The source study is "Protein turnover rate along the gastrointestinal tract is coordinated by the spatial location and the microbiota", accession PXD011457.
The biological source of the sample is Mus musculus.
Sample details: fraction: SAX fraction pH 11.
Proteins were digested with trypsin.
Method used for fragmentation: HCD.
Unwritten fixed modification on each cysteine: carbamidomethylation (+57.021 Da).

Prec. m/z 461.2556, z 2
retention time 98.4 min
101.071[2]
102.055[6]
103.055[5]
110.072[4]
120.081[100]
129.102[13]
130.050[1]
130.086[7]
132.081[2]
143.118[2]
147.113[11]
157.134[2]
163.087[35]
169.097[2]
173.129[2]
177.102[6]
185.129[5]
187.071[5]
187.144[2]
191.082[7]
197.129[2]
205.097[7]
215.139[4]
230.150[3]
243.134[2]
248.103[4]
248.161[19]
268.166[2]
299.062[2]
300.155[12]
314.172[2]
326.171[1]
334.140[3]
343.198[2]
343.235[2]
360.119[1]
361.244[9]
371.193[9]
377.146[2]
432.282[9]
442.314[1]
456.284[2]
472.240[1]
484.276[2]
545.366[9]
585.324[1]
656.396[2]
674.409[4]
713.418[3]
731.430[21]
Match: [+43.0058]-FGELALTK, highly likely
Mods: carbamylation on the N-terminus
Formula: C42H68N10O13
Theoretical neutral mass: 920.4967 Da
Mass error: -0.1 ppm
Backbone bonds with an ion: 7 of 7
Precursor neutral mass: 920.497 Da
Residues the ladder does not order: none
Peak identities: 120.08 [imm F], 163.09 [a1], 731.43 [y7], 248.16 [y2], 129.10 [y1-H2O], 300.16 [internal-GEL], 147.11 [y1], 371.19 [internal-GELA], 432.28 [y4], 361.24 [y3], 545.37 [y5], 191.08 [b1], 130.09 [y1-NH3], 102.06 [imm E], 185.13 [internal-LA], 187.07 [internal-GE], 674.41 [y6], 215.14 [internal-LT], 248.10 [b2], 230.15 [y2-H2O], 713.42 [y7-H2O], 197.13 [internal-LT-H2O], 157.13 [internal-LA-CO], 243.13 [internal-EL], 314.17 [internal-ELA], 656.40 [y6-H2O], 377.15 [b3], 187.14 [internal-LT-CO], 343.24 [y3-H2O]